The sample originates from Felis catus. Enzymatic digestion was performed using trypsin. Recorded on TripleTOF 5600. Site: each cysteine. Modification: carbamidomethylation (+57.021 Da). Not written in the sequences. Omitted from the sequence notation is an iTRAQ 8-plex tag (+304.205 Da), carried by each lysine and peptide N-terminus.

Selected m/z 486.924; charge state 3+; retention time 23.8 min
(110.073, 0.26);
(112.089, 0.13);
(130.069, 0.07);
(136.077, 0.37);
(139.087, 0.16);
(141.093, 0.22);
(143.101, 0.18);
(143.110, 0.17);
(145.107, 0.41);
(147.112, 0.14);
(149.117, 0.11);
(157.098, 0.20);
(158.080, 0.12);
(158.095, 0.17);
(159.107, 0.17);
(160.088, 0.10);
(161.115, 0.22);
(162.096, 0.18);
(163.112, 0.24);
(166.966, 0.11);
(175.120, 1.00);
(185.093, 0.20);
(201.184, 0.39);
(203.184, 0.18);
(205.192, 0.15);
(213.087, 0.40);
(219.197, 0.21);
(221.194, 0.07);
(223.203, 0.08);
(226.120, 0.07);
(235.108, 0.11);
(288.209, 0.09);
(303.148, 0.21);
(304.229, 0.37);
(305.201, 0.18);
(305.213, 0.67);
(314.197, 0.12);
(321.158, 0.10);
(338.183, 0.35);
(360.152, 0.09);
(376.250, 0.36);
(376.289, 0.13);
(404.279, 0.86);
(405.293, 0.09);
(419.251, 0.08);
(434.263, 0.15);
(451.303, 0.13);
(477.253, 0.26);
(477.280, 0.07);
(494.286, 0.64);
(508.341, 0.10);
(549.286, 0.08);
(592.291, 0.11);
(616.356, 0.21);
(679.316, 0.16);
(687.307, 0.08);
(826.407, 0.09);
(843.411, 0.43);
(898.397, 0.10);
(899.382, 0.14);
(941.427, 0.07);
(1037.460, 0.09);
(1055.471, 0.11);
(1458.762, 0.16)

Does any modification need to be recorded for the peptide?
None.

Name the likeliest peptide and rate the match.
VPDFSDYRR
ID confidence: 95%

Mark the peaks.
| m/z | ion |
|---|---|
| 136.077 | imm(Y) |
| 158.095 | y1-17 |
| 175.120 | y1 |
| 305.213 | tag ion |
| 314.197 | y2-17 |
| 360.152 | int(PDF) |
| 376.289 | a1 |
| 404.279 | b1 |
| 477.253 | y3-17 |
| 494.286 | y3 |
| 592.291 | y4-17 |
| 616.356 | b3 |
| 679.316 | y5-17 |
| 843.411 | y6 |
| 941.427 | y7-17 |
| 1037.460 | y8-18 |
| 1055.471 | y8 |
| 1458.762 | parent |

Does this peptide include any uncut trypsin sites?
The number of missed sites is 1: after R8.

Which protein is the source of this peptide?
Cytochrome b-c1 complex subunit Rieske, mitochondrial (UQCRFS1, A0ABI7W692), residues 85 to 93.

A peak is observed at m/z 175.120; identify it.
The identity of the m/z 175.120 peak is y1: the last residue (R), charge 1+.

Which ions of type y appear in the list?
y1, y3, y6 and y8.